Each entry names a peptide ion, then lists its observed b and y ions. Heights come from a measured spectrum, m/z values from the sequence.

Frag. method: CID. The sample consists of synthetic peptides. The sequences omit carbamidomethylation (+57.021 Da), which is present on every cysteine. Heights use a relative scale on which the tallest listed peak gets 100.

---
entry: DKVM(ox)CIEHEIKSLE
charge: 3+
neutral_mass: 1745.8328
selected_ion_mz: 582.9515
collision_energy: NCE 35
ms2:
  244.1292: 10.04  # b2
  261.1445: 8.25  # y2
  295.1814: 1.90  # y5^2
  343.1976: 10.86  # b3
  348.1765: 2.72  # y3
  359.7027: 2.05  # y6^2
  382.1775: 1.60  # b6^2
  428.2322: 33.79  # y7^2
  476.2715: 13.45  # y4
  490.2330: 13.61  # b4
  492.7535: 7.35  # y8^2
  515.2283: 26.51  # b8^2
  549.2955: 6.17  # y9^2
  579.7495: 0.21  # b9^2
  589.3555: 11.36  # y5
  629.3108: 21.40  # y10^2
  636.2916: 22.92  # b10^2
  650.2637: 8.15  # b5
  700.3391: 29.88  # b11^2
  702.8285: 50.98  # y11^2
  718.3981: 21.67  # y6
  743.8550: 24.74  # b12^2
  752.3627: 100.00  # y12^2
  763.3477: 7.27  # b6
  800.3971: 50.54  # b13^2
  816.4102: 2.79  # y13^2
  855.4570: 12.78  # y7
  892.3903: 11.00  # b7
  984.4996: 3.76  # y8
  1029.4492: 4.70  # b8
  1097.5837: 0.80  # y9
  1158.4918: 2.33  # b9
  1257.6144: 0.91  # y10
  1271.5759: 3.38  # b10
  1399.6708: 0.09  # b11

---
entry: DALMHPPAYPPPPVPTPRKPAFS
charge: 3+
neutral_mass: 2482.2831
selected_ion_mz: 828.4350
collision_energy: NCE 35
ms2:
  253.1183: 0.76  # y2
  300.1554: 3.04  # b3
  324.1554: 0.81  # y3
  333.1574: 0.30  # b6^2
  353.2057: 0.89  # y6^2
  381.6838: 1.18  # b7^2
  417.2024: 0.99  # b8^2
  421.2082: 1.41  # y4
  431.1959: 1.35  # b4
  452.2560: 2.38  # y8^2
  498.7340: 3.59  # b9^2
  500.7823: 11.71  # y9^2
  547.2604: 10.97  # b10^2
  549.3031: 1.79  # y5
  550.3166: 2.28  # y10^2
  568.2548: 21.55  # b5
  595.7868: 17.85  # b11^2
  598.8430: 3.50  # y11^2
  644.3132: 14.75  # b12^2
  647.3693: 22.55  # y12^2
  665.3076: 5.80  # b6
  695.8957: 28.20  # y13^2
  705.4042: 5.29  # y6
  744.4221: 89.99  # y14^2
  762.3604: 10.21  # b7
  790.9001: 10.44  # b15^2
  802.4570: 14.51  # y7
  833.3975: 1.47  # b8
  841.4240: 1.57  # b16^2
  861.4723: 2.43  # y16^2
  889.9504: 3.98  # b17^2
  903.5047: 1.66  # y8
  909.9987: 9.66  # y17^2
  958.5251: 100.00  # y18^2
  996.4608: 59.23  # b9
  1000.5574: 35.60  # y9
  1027.0546: 6.51  # y19^2
  1080.5748: 1.80  # b20^2
  1092.5748: 5.04  # y20^2
  1093.5135: 9.68  # b10
  1099.6259: 3.38  # y10
  1184.6354: 1.10  # y22^2
  1189.6276: 1.34  # b22^2
  1190.5663: 3.20  # b11
  1196.6786: 14.98  # y11
  1293.7313: 10.34  # y12
  1384.6719: 0.15  # b13
  1390.7842: 3.31  # y13
  1483.7402: 4.86  # b14
  1487.8369: 1.32  # y14

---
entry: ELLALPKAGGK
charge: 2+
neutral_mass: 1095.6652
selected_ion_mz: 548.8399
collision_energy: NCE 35
ms2:
  204.1343: 0.27  # y2
  243.1339: 8.83  # b2
  261.1557: 0.92  # y3
  279.1739: 0.71  # y6^2
  332.1928: 2.93  # y4
  335.7159: 1.77  # y7^2
  356.2180: 4.93  # b3
  371.2345: 2.04  # y8^2
  383.2471: 0.38  # b7^2
  418.7657: 0.10  # b8^2
  427.7766: 24.16  # y9^2
  447.2764: 0.04  # b9^2
  460.2878: 1.16  # y5
  475.7871: 0.03  # b10^2
  484.3186: 3.28  # y10^2
  540.3392: 100.00  # b5
  557.3406: 43.77  # y6
  637.3920: 0.15  # b6
  670.4246: 20.48  # y7
  741.4617: 25.88  # y8
  765.4869: 0.10  # b7
  836.5240: 0.79  # b8
  854.5458: 12.05  # y9
  893.5455: 0.36  # b9
  950.5670: 0.76  # b10
  967.6299: 0.12  # y10

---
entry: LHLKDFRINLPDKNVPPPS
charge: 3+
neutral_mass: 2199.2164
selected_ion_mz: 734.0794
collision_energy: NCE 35
ms2:
  251.1503: 7.33  # b2
  300.1554: 11.80  # y3
  304.1818: 0.36  # b5^2
  364.2343: 7.19  # b3
  369.7109: 0.18  # y7^2
  397.2082: 29.64  # y4
  427.2243: 0.07  # y8^2
  455.7665: 0.85  # b7^2
  492.3293: 1.38  # b4
  496.2766: 0.48  # y5
  512.3085: 1.45  # b8^2
  532.2928: 1.02  # y10^2
  569.3300: 2.79  # b9^2
  589.3142: 7.62  # y11^2
  607.3562: 11.08  # b5
  610.3195: 1.22  # y6
  625.8720: 9.38  # b10^2
  645.8563: 2.53  # y12^2
  674.3984: 1.17  # b11^2
  738.4145: 0.57  # y7
  754.4246: 0.64  # b6
  795.9594: 1.41  # b13^2
  797.4410: 37.50  # y14^2
  852.9808: 2.77  # b14^2
  853.4414: 3.56  # y8
  854.9545: 8.85  # y15^2
  902.5151: 100.00  # b15^2
  910.5258: 1.96  # b7
  919.0020: 18.25  # y16^2
  951.0414: 13.45  # b16^2
  975.5440: 41.28  # y17^2
  999.5678: 3.28  # b17^2
  1023.6098: 0.99  # b8
  1044.0735: 0.26  # y18^2
  1063.5782: 0.76  # y10
  1137.6527: 1.06  # b9
  1177.6212: 0.68  # y11
  1250.7368: 4.20  # b10
  1290.7052: 0.32  # y12
  1347.7896: 0.09  # b11
  1462.8165: 0.58  # b12
  1590.9115: 0.04  # b13

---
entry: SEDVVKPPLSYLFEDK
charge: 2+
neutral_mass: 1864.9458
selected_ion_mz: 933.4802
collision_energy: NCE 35
ms2:
  262.1397: 0.34  # y2
  332.1089: 6.08  # b3
  391.1823: 0.46  # y3
  426.7267: 0.06  # b8^2
  431.1772: 6.98  # b4
  483.2687: 0.15  # b9^2
  530.2457: 7.12  # b5
  538.2507: 1.63  # y4
  556.2871: 0.19  # y9^2
  604.8135: 4.04  # y10^2
  608.3164: 0.26  # b11^2
  651.3348: 1.80  # y5
  658.3406: 1.04  # b6
  668.8610: 4.94  # y11^2
  718.3952: 0.80  # y12^2
  738.3926: 0.51  # b13^2
  755.3934: 1.46  # b7
  767.9294: 2.67  # y13^2
  814.3981: 1.01  # y6
  825.4429: 7.82  # y14^2
  852.4462: 1.34  # b8
  860.4274: 0.85  # b15^2
  901.4302: 100.00  # y7
  965.5302: 0.94  # b9
  1014.5142: 0.57  # y8
  1052.5623: 0.57  # b10
  1111.5670: 2.27  # y9
  1208.6198: 55.57  # y10
  1215.6256: 0.71  # b11
  1328.7096: 0.96  # b12
  1336.7147: 8.27  # y11
  1435.7832: 2.71  # y12
  1475.7781: 0.83  # b13
  1534.8516: 0.23  # y13
  1604.8207: 1.52  # b14
  1649.8785: 0.09  # y14
  1719.8475: 1.02  # b15

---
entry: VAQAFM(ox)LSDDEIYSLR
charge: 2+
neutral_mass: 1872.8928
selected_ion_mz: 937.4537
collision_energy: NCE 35
ms2:
  288.2030: 4.08  # y2
  299.1714: 3.47  # b3
  370.2085: 4.89  # b4
  375.2350: 29.10  # y3
  517.2769: 8.94  # b5
  538.2984: 74.80  # y4
  549.2591: 0.48  # y9^2
  651.3824: 20.04  # y5
  664.3123: 16.02  # b6
  679.3188: 1.17  # y11^2
  752.8530: 3.98  # y12^2
  777.3964: 27.08  # b7
  780.4250: 14.75  # y6
  788.3716: 3.60  # y13^2
  852.4009: 40.28  # y14^2
  864.4284: 11.72  # b8
  887.9194: 7.95  # y15^2
  895.4520: 21.81  # y7
  979.4553: 8.04  # b9
  1010.4789: 39.28  # y8
  1094.4823: 7.89  # b10
  1097.5110: 100.00  # y9
  1210.5950: 56.05  # y10
  1223.5249: 13.28  # b11
  1336.6089: 42.46  # b12
  1357.6304: 40.33  # y11
  1499.6722: 28.64  # b13
  1504.6989: 28.03  # y12
  1575.7360: 16.50  # y13
  1586.7043: 4.17  # b14
  1699.7883: 5.32  # b15
  1703.7946: 0.20  # y14

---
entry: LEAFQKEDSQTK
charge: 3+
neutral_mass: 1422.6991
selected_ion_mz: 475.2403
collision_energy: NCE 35
ms2:
  147.1128: 0.26  # y1
  232.1292: 0.08  # y4^2
  243.1339: 13.57  # b2
  248.1605: 0.21  # y2
  314.1711: 1.82  # b3
  354.1639: 0.21  # y6^2
  359.2001: 0.34  # b6^2
  376.2191: 0.12  # y3
  418.2114: 1.27  # y7^2
  423.7214: 1.01  # b7^2
  461.2395: 0.64  # b4
  463.2511: 5.32  # y4
  482.2407: 0.59  # y8^2
  524.7509: 0.10  # b9^2
  555.7749: 8.37  # y9^2
  578.2780: 2.07  # y5
  588.7802: 0.07  # b10^2
  589.2980: 0.58  # b5
  591.2935: 100.00  # y10^2
  639.3041: 0.33  # b11^2
  655.8148: 18.07  # y11^2
  707.3206: 1.50  # y6
  717.3930: 0.18  # b6
  835.4156: 0.52  # y7
  846.4356: 0.05  # b7
  963.4742: 0.19  # y8
  1048.4945: 0.02  # b9
  1176.5531: 0.01  # b10

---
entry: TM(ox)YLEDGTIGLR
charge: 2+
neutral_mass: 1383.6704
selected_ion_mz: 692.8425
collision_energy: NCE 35
ms2:
  249.0903: 21.66  # b2
  288.2030: 4.06  # y2
  345.2245: 25.95  # y3
  366.2060: 1.88  # y7^2
  412.1537: 25.63  # b3
  458.3085: 13.68  # y4
  487.2693: 1.11  # y9^2
  525.2377: 21.81  # b4
  559.3562: 9.08  # y5
  568.8010: 4.87  # y10^2
  616.3777: 31.13  # y6
  642.3187: 10.52  # y11^2
  654.2803: 17.54  # b5
  731.4046: 41.16  # y7
  769.3073: 15.81  # b6
  826.3287: 3.03  # b7
  860.4472: 68.07  # y8
  927.3764: 5.99  # b8
  973.5313: 41.21  # y9
  1040.4604: 9.82  # b9
  1097.4819: 3.97  # b10
  1136.5946: 100.00  # y10
  1210.5660: 6.62  # b11
  1283.6300: 0.52  # y11

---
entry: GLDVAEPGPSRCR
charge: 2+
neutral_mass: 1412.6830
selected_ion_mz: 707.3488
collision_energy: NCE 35
ms2:
  286.1397: 3.56  # b3
  335.1496: 2.16  # y2
  366.6821: 1.67  # y6^2
  385.2082: 2.10  # b4
  415.2085: 85.99  # y7^2
  456.2453: 1.87  # b5
  479.7298: 1.39  # y8^2
  491.2507: 0.88  # y3
  515.2484: 3.54  # y9^2
  540.2776: 1.09  # b11^2
  564.7826: 100.00  # y10^2
  578.2827: 1.19  # y4
  585.2878: 3.86  # b6
  620.2930: 2.07  # b12^2
  622.2960: 7.69  # y11^2
  675.3355: 6.82  # y5
  682.3406: 0.71  # b7
  732.3570: 1.24  # y6
  739.3621: 0.64  # b8
  829.4097: 15.16  # y7
  836.4149: 0.33  # b9
  923.4469: 0.91  # b10
  958.4523: 0.64  # y8
  1029.4894: 0.83  # y9
  1079.5480: 2.08  # b11
  1128.5579: 0.12  # y10
  1239.5786: 2.56  # b12
  1243.5848: 0.12  # y11

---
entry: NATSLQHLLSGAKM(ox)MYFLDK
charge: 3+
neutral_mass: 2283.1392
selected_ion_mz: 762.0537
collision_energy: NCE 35
ms2:
  262.1397: 6.73  # y2
  287.1350: 7.30  # b3
  343.1814: 3.24  # y5^2
  374.1670: 2.09  # b4
  375.2238: 10.47  # y3
  433.2299: 2.45  # b8^2
  482.2194: 8.04  # y7^2
  487.2511: 6.41  # b5
  522.2922: 8.39  # y4
  533.2880: 1.51  # b10^2
  546.2668: 14.49  # y8^2
  561.7988: 5.50  # b11^2
  597.3173: 10.63  # b12^2
  610.2961: 11.87  # y10^2
  615.3097: 9.00  # b6
  653.8121: 22.60  # y11^2
  661.3647: 16.35  # b13^2
  685.3555: 10.33  # y5
  710.3542: 32.47  # y12^2
  734.8824: 100.00  # b14^2
  752.3686: 12.37  # b7
  766.8962: 3.03  # y13^2
  816.3961: 2.33  # y6
  835.4257: 69.19  # y14^2
  865.4526: 14.93  # b8
  881.9344: 23.84  # b16^2
  899.4550: 73.73  # y15^2
  955.9970: 82.62  # y16^2
  963.4315: 22.34  # y7
  978.5367: 27.81  # b9
  1012.0106: 7.73  # b18^2
  1065.5687: 6.35  # b10
  1091.5264: 20.63  # y8
  1122.5902: 4.16  # b11
  1162.5635: 3.84  # y9
  1193.6273: 11.67  # b12
  1219.5850: 3.63  # y10
  1306.6171: 10.63  # y11
  1321.7223: 1.86  # b13
  1419.7010: 1.80  # y12
  1532.7852: 0.90  # y13

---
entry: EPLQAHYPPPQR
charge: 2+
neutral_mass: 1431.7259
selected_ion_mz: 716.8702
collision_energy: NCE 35
ms2:
  227.1026: 4.08  # b2
  303.1775: 9.67  # y2
  340.1867: 3.38  # b3
  379.2032: 4.02  # y6^2
  400.2303: 12.13  # y3
  420.2060: 1.37  # b7^2
  447.7327: 4.96  # y7^2
  468.2453: 7.45  # b4
  483.2512: 4.51  # y8^2
  497.2831: 11.98  # y4
  517.2587: 12.34  # b9^2
  539.2824: 7.97  # b5
  547.2805: 36.25  # y9^2
  594.3358: 100.00  # y5
  652.3489: 54.25  # y11^2
  676.3413: 10.10  # b6
  757.3992: 17.81  # y6
  839.4046: 29.71  # b7
  894.4581: 11.49  # y7
  936.4574: 2.28  # b8
  965.4952: 7.24  # y8
  1033.5101: 1.94  # b9
  1093.5537: 3.59  # y9
  1130.5629: 3.10  # b10
  1206.6378: 2.34  # y10
  1258.6215: 15.39  # b11
  1303.6906: 3.46  # y11

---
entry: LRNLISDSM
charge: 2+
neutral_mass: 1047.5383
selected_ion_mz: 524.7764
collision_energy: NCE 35
ms2:
  150.0583: 2.09  # y1
  237.0903: 17.57  # y2
  249.1634: 0.44  # b4^2
  270.1924: 2.71  # b2
  305.7054: 0.21  # b5^2
  349.2214: 0.64  # b6^2
  352.1173: 3.61  # y3
  384.2354: 1.78  # b3
  406.7349: 1.90  # b7^2
  439.1493: 26.88  # y4
  450.2509: 26.51  # b8^2
  468.2344: 1.21  # y8^2
  497.3195: 14.43  # b4
  552.2334: 7.53  # y5
  610.4035: 100.00  # b5
  665.3174: 0.86  # y6
  697.4355: 16.31  # b6
  779.3604: 3.35  # y7
  812.4625: 22.33  # b7
  899.4945: 23.01  # b8
  935.4615: 0.28  # y8